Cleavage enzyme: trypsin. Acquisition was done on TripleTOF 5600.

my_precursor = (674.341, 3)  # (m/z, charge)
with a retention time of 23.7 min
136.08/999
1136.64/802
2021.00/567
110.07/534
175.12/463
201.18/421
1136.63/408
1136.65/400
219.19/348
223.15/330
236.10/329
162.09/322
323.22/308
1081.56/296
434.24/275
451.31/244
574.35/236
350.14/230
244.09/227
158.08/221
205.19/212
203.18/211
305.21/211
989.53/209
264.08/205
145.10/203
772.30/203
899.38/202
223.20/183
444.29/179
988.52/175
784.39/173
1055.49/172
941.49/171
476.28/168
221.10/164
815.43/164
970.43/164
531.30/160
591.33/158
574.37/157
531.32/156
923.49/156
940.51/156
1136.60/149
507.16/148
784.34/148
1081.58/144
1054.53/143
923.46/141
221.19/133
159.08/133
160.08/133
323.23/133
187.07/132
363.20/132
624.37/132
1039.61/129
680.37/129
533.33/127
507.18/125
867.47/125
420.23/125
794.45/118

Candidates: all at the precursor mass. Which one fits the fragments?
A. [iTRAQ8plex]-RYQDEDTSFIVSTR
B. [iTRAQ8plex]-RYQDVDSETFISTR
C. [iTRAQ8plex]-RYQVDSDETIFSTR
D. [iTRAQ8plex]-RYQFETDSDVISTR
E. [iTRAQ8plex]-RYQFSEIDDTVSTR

Answer: B ([iTRAQ8plex]-RYQDVDSETFISTR). Ion matches (b and y): 5 for A, 8 for B, 4 for C, 4 for D and 3 for E.

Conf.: 0.99
What each peak is: [(136.08, "Y immonium"), (175.12, "y1"), (305.21, "cleaved tag"), (363.20, "y3"), (434.24, "b4²⁺"), (476.28, "y4"), (624.37, "b2"), (867.47, "b4"), (923.46, "y8-NH3"), (1055.49, "y9"), (1081.56, "b6"), (2021.00, "precursor")]